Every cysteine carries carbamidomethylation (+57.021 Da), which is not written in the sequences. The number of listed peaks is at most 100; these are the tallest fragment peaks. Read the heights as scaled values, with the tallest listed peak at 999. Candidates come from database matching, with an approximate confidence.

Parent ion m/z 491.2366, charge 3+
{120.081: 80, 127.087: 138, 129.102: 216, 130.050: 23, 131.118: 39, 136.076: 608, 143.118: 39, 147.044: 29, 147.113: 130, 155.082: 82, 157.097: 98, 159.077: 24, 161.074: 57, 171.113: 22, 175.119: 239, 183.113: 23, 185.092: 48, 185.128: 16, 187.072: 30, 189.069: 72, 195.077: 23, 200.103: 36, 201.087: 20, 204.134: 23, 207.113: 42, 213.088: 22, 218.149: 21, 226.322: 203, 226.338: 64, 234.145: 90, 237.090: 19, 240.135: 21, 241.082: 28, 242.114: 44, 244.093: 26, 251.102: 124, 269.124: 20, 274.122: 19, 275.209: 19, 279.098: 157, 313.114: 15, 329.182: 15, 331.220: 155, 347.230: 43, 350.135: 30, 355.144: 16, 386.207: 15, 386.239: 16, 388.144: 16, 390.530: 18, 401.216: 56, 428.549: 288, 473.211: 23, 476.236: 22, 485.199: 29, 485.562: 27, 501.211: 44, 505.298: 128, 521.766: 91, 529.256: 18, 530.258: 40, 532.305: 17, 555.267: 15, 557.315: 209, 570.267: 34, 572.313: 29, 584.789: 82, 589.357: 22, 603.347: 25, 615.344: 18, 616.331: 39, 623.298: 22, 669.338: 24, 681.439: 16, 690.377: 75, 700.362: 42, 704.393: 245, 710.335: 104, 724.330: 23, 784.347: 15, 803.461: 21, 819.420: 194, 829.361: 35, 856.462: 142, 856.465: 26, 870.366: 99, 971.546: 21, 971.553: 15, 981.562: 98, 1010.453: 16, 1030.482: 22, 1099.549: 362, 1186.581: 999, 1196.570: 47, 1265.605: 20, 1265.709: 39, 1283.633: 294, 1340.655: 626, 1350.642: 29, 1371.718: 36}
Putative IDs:
- MGPSGGEGIEPERR | 99%
PTMs: none
Molecular formula: C59H98N20O22S
Theoretical neutral mass: 1470.6885 Da
Error: -0.4 ppm
Bond coverage: 9 of 13
From protein: LIM and SH3 domain protein 1 (Lasp1, Q99MZ8)
Location: 131-144
Matched peaks: 127.09 = internal GP-CO, 143.12 = internal GI-CO, 155.08 = internal GP, 157.10 = internal PS-CO, 159.08 = internal GE-CO, 161.07 = a2, 171.11 = internal GI, 175.12 = y1, 185.09 = internal PS, 187.07 = internal GE, 189.07 = b2, 242.11 = internal GPS, 244.09 = internal GGE, 331.22 = y2, 355.14 = b4-H2O, 428.55 = y12^3+, 485.20 = internal PSGGEG, 485.56 = prec-NH3^3+, 521.77 = y9^2+, 557.32 = y4, 584.79 = y11-H2O^2+, 669.34 = y5-NH3, 856.46 = y7, 1099.55 = y10, 1186.58 = y11, 1283.63 = y12, 1340.66 = y13

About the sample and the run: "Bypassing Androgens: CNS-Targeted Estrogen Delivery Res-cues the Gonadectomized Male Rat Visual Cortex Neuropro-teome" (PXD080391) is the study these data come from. The analysed material came from Rattus norvegicus. Conditions of this sample: strain: Brown Norway; material: visual cortex; treatment: orchiectomy. Peptides were produced with trypsin as the protease. Spectra from Orbitrap Exploris 480.